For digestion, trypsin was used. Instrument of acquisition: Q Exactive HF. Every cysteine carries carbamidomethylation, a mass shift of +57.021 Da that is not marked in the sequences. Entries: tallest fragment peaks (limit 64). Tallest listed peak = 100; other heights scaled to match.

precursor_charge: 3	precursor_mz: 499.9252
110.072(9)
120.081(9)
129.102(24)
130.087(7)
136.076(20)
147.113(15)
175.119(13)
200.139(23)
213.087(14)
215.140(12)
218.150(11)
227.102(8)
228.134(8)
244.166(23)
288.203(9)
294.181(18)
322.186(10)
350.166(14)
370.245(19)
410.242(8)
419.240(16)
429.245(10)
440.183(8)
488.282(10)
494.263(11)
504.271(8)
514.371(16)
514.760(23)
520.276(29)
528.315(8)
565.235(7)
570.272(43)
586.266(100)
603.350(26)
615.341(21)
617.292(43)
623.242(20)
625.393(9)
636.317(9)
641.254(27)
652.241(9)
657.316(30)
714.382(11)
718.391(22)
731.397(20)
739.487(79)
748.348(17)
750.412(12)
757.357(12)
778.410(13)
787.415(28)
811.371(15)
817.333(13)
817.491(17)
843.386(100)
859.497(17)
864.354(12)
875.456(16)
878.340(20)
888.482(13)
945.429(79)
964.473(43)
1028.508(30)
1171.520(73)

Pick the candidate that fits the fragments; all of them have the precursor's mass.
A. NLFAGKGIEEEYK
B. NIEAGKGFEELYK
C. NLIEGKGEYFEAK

Answer: C (NLIEGKGEYFEAK).

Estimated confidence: 99%
Peak identities: 120.081 is Imm-F; 129.102 is y1-H2O; 130.087 is y1-NH3; 136.076 is Imm-Y; 147.113 is y1; 200.139 is a2; 218.150 is y2; 228.134 is b2; 440.183 is internal EYF; 494.263 is y4; 514.760 is y9++; 570.272 is y10-H2O++; 657.316 is y5; 843.386 is y7; 1028.508 is y9